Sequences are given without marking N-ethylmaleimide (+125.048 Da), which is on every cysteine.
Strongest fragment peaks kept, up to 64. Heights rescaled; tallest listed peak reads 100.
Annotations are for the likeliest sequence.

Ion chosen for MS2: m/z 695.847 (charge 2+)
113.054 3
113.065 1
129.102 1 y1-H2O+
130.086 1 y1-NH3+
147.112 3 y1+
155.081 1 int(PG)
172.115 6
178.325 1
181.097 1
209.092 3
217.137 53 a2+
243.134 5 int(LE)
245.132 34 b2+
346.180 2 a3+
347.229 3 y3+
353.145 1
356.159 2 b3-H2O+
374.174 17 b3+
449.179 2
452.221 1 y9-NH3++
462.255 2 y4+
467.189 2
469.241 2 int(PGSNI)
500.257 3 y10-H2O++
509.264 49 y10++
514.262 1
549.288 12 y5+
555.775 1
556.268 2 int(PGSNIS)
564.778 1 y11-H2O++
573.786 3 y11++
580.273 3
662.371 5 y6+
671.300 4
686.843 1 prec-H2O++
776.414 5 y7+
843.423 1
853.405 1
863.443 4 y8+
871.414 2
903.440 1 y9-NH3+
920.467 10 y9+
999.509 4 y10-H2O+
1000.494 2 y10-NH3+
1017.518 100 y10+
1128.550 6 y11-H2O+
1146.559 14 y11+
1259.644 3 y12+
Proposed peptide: MLEPGSNISDSLK
Probability: 0.99
Runners-up: n/a
PTMs: none | Monoisotopic mass: 1389.6810 Da | Explained intensity: 91% | Backbone bonds with an ion: 11 of 12 | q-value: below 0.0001 | Protein match: EKC/KEOPS complex subunit CGI121 (AAT19DRAFT_14045, A0A2T0AAH5) | Specificity: one end was not made by the enzyme

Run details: The study covers Yarrowia lipolytica and Rhodotorula toruloides. The sample: strain: IFO0880; material: cells; method: label-free data-dependent acquisition, Orbitrap Fusion Lumos. Proteolytic enzyme: trypsin. Fragmentation was done with HCD.